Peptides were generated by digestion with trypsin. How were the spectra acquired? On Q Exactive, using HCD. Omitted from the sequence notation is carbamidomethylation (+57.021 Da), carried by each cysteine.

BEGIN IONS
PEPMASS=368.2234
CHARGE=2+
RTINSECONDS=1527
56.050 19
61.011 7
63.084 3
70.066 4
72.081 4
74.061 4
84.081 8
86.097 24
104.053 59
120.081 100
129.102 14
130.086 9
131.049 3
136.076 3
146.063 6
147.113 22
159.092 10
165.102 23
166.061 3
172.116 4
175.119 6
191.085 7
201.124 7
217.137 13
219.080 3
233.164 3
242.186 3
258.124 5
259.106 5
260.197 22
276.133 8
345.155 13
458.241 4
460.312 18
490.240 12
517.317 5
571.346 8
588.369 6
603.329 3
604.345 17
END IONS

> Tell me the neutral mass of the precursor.
Subtract 1.00728 from the m/z and multiply the result by 2: 734.432 Da.

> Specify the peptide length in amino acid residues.
It has 7 residues.

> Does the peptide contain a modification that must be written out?
None.

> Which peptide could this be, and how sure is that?
FAGSILK
Certainty: probable, 95%

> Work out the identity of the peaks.
84.08	K-NH3 immonium
86.10	L/I immonium
120.08	F immonium
129.10	y1-H2O
130.09	y1-NH3
147.11	y1
201.12	internal SI
242.19	y2-H2O
258.12	b3-H2O
260.20	y2
276.13	b3
345.16	b4-H2O
458.24	b5-H2O
460.31	y4
571.35	y6-NH3
588.37	y6

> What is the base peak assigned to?
The peak at m/z 120.081 belongs to F immonium, i.e. the immonium ion of phenylalanine.